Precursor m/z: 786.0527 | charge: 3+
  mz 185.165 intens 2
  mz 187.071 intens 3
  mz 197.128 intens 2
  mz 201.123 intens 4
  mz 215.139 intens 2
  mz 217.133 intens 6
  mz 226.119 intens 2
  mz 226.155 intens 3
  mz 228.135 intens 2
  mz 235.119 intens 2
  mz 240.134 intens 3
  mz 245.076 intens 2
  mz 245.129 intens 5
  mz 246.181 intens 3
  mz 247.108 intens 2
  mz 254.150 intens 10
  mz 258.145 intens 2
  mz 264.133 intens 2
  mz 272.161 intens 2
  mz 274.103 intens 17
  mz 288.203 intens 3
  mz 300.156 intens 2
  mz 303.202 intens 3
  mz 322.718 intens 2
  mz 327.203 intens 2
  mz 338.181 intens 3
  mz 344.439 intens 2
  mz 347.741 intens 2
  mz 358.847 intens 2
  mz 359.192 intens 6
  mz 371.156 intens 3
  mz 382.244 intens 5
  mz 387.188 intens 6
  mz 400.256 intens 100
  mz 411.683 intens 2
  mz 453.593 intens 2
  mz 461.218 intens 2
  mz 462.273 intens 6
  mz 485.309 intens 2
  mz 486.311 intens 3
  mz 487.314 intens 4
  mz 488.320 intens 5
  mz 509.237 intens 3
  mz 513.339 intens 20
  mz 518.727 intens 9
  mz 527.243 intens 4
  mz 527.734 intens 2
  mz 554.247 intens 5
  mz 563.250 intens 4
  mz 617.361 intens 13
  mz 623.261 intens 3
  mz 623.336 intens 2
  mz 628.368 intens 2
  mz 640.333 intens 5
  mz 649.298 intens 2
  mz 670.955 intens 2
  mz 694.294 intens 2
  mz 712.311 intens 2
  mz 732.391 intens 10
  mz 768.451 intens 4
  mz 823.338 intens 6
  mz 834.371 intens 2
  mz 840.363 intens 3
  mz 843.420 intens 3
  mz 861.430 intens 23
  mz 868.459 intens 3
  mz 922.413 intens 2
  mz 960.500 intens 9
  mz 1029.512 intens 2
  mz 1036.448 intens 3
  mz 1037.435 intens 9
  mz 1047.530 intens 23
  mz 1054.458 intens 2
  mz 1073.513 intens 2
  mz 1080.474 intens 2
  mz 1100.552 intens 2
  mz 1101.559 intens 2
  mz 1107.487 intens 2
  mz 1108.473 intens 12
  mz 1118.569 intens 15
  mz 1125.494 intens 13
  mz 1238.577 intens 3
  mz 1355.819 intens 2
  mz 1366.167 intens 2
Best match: QYGGPHAEVDAIASVEDESLLR (99%)
Mods: none
Calculated mass: 2355.1343 Da
Error: +0.8 ppm
Protein: Riboflavin biosynthesis protein RibD (ribD, Q8KEE2)
Residues: 55-76
Protein's organism: Chlorobaculum tepidum
Fragment annotation:
- y9+, 1047.530
- y7+, 861.430
- y10+, 1118.569
- b11+, 1125.494
- y5+, 617.361
- b11-NH3+, 1108.473
- y6+, 732.391
- int. IAS-H2O, 254.150
- b10-H2O++, 518.727
- b10-NH3+, 1037.435
- y8+, 960.500
- b8-NH3+, 823.338
- int. ASVE, 387.188
- y4+, 488.320
- b11-H2O++, 554.247
- int. SL, 201.123
- b11++, 563.250
- b6-NH3+, 623.261
- b12+, 1238.577
- b10-H2O+, 1036.448
- y7-H2O+, 843.420
- y2+, 288.203
- b8+, 840.363
- int. ASV-H2O, 240.134
- int. DA, 187.071
- b10+, 1054.458
- b9-NH3+, 922.413
- int. IAS, 272.161
- y10-H2O+ M+1, 1101.559
- int. PHAEVD, 649.298
- int. ED, 245.076
- y10-H2O+, 1100.552
- b11-H2O+, 1107.487
- y9-H2O+, 1029.512
- b7-NH3+, 694.294
- b8-H2O++, 411.683
- a2+, 264.133
- int. AEV, 300.156
- int. ASV, 258.145
- b9-H2O++, 461.218
- b10++, 527.734
- int. PH, 235.119

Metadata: This one is from Chlorobaculum tepidum TLS. The digestion used trypsin. Fragment ions were generated by HCD.